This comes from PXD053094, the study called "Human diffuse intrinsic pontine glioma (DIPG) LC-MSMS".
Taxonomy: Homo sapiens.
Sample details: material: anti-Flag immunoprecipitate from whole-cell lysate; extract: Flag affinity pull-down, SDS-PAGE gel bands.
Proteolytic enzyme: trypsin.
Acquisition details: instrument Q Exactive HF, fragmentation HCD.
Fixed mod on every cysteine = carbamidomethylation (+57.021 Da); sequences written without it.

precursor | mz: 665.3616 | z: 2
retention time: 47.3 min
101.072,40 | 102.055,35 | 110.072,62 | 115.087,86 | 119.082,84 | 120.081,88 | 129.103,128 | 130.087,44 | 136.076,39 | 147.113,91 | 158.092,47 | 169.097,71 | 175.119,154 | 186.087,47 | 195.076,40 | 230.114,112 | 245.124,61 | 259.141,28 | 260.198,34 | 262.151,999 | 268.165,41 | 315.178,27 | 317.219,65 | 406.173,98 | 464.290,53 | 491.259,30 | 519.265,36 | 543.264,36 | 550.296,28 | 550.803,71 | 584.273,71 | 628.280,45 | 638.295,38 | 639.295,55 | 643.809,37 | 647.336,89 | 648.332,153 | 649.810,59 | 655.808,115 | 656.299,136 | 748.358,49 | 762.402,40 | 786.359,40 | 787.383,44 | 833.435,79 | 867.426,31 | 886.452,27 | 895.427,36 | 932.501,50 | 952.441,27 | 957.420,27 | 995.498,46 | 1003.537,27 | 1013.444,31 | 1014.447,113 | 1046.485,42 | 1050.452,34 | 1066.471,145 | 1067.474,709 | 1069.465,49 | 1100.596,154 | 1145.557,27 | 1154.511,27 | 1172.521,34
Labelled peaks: y1 147.11, y8 762.40, y9 833.44, y10 932.50, y11 1003.54, y12 1100.60, y12^2+ 550.80, b2 230.11, y1-H2O 129.10, y1-NH3 130.09, b6-H2O 550.30, Imm-Q 101.07, Imm-E 102.06
Candidate: TQPAVATAATAAEK - 90%
Chemical formula: C56H96N16O21
Calculated mass: 1328.6936 Da
Share of listed intensity explained: 16%
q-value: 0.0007
Measured neutral mass: 1328.709 Da